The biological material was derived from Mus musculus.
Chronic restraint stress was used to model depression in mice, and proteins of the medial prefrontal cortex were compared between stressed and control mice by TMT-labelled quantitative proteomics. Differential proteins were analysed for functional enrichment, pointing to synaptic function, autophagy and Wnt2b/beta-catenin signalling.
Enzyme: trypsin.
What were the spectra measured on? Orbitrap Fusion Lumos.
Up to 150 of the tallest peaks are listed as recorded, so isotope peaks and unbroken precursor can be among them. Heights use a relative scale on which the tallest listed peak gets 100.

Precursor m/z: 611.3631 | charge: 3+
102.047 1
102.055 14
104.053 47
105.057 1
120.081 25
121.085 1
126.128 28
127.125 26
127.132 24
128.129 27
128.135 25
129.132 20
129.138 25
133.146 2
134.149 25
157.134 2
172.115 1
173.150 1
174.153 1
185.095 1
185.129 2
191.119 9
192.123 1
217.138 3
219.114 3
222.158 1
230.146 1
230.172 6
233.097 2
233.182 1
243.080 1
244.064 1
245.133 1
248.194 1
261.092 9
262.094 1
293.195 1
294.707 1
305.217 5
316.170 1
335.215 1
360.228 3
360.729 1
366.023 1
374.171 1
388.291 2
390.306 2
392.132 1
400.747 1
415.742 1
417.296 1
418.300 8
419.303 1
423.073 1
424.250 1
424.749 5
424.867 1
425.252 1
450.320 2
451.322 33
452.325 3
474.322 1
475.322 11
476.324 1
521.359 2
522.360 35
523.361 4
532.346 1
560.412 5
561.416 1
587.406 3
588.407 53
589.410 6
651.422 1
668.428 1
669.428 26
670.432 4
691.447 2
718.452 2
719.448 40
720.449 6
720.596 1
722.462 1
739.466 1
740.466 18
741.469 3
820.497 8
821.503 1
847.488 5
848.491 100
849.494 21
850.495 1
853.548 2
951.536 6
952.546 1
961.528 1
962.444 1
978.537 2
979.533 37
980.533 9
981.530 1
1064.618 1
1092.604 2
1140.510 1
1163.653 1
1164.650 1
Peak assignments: 451.322 (y1), 522.360 (y2), 669.428 (y3), 335.215 (y3 2+), 740.466 (y4), 853.548 (y5), 418.300 (b1), 475.322 (b2), 588.407 (b3), 719.448 (b4), 848.491 (b5), 979.533 (b6), 1163.653 (b8), 651.422 (y3-H2O), 961.528 (b6-H2O), 390.306 (a1), 560.412 (a3), 820.497 (a5), 951.536 (a6), 157.134 (internal IA-CO), 185.129 (internal IA), 191.119 (internal AF-CO), 217.138 (internal LM-CO), 219.114 (internal AF), 233.097 (internal ME-CO), 243.080 (internal ME-H2O), 245.133 (internal LM), 261.092 (internal ME), 316.170 (internal MIA), 392.132 (internal MEM), 102.055 (imm E), 104.053 (imm M), 120.081 (imm F), 305.217 (intact tag), 126.128 (tag reporter), 127.125 (tag reporter), 127.132 (tag reporter), 128.129 (tag reporter), 128.135 (tag reporter), 129.132 (tag reporter), 129.138 (tag reporter), 133.146 (tag reporter), 134.149 (tag reporter), 105.057 (imm M M+1), 121.085 (imm F M+1), 192.123 (internal AF-CO M+1), 262.094 (internal ME M+1), 419.303 (b1 M+1), 452.325 (y1 M+1), 476.324 (b2 M+1), 523.361 (y2 M+1), 561.416 (a3 M+1), 589.410 (b3 M+1), 670.432 (y3 M+1), 720.449 (b4 M+1), 741.469 (y4 M+1), 821.503 (a5 M+1), 849.494 (b5 M+1), 850.495 (b5 M+2), 952.546 (a6 M+1), 980.533 (b6 M+1), 981.530 (b6 M+2), 1164.650 (b8 M+1)
Possible peptides: {"(+304.21)-LGLMEMIAFAK(+304.21)": "99%"}
PTMs: a TMTpro tag on the N-terminus and a TMTpro tag on K11 | Elemental formula: C72[13C]14H144N14[15N]4O20S2 | Precursor error: +4.2 ppm | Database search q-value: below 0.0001 | Measured neutral mass: 1831.067 Da